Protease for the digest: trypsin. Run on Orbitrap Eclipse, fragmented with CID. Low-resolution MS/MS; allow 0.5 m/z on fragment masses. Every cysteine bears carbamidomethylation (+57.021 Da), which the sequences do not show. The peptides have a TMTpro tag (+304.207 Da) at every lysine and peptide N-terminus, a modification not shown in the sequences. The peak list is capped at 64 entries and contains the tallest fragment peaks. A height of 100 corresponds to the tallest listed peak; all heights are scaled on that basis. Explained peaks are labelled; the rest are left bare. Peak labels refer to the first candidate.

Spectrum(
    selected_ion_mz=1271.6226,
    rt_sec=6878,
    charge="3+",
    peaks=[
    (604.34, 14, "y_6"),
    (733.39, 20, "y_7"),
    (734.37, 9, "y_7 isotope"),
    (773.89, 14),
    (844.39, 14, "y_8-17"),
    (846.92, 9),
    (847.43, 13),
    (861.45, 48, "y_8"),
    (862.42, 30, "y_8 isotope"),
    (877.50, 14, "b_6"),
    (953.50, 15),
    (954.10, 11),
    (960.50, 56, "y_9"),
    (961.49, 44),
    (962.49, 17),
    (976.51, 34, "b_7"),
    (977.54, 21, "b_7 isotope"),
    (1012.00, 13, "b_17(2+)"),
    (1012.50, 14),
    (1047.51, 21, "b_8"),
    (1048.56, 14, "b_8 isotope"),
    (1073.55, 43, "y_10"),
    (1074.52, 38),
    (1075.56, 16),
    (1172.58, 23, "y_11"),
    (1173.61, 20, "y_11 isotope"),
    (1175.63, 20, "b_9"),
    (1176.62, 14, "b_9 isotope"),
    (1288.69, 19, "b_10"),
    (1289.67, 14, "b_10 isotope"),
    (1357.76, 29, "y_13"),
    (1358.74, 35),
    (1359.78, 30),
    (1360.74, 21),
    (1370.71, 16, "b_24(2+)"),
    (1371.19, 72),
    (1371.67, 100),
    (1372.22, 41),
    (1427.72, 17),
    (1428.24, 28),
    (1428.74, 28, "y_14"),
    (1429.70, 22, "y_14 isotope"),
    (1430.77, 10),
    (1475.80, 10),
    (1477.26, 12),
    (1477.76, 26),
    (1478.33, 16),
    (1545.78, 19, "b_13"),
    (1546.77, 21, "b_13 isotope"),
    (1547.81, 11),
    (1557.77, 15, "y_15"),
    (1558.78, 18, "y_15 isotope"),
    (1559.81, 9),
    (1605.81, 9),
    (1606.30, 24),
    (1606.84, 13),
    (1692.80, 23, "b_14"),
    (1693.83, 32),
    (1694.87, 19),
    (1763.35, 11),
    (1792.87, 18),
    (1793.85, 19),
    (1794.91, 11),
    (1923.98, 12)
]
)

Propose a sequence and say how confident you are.
EADDAAVAQLADAFTEVSFEAGQVIVQEGDAADR, very strong, 99%